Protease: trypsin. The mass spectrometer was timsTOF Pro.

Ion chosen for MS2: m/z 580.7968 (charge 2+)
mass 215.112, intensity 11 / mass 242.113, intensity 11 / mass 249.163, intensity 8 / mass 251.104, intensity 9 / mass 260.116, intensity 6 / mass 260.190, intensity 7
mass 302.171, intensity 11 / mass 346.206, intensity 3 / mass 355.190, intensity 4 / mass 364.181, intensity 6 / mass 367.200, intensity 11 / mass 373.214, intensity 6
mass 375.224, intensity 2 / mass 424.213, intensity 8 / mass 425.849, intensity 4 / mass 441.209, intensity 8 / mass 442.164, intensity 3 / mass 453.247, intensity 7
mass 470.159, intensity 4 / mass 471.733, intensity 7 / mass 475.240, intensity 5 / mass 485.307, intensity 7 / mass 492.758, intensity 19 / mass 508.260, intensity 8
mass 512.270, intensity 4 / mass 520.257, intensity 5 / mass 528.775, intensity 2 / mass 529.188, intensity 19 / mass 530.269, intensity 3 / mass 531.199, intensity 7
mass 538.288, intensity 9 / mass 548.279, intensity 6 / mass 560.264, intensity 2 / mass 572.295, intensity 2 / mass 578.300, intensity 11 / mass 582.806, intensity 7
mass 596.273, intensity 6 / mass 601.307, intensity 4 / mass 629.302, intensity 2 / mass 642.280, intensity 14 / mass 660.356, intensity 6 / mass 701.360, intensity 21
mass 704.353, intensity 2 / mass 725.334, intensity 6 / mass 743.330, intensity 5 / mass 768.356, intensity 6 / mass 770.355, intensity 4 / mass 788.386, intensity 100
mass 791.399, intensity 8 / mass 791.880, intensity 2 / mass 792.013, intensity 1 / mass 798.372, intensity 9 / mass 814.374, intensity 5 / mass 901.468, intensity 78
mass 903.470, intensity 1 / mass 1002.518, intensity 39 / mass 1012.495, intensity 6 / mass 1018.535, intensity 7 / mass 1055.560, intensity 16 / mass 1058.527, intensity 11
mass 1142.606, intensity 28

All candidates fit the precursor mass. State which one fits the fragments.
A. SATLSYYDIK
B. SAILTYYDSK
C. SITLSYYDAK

The peptide is SATLSYYDIK (A). Compare the matched b and y ions: 7 for A, 1 for B and 1 for C.

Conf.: high, 99%
What each peak is: y(6) at 788.386, y(7) at 901.468, y(8) at 1002.518, y(5) at 701.360, y(8)-H2O(2+) at 492.758, b(3)-H2O at 242.113, int(TLS) at 302.171, y(4) at 538.288, int(SY) at 251.104, b(7)-H2O at 768.356, b(4) at 373.214, int(YYD) at 442.164, y(3) at 375.224, y(9)-NH3(2+) at 528.775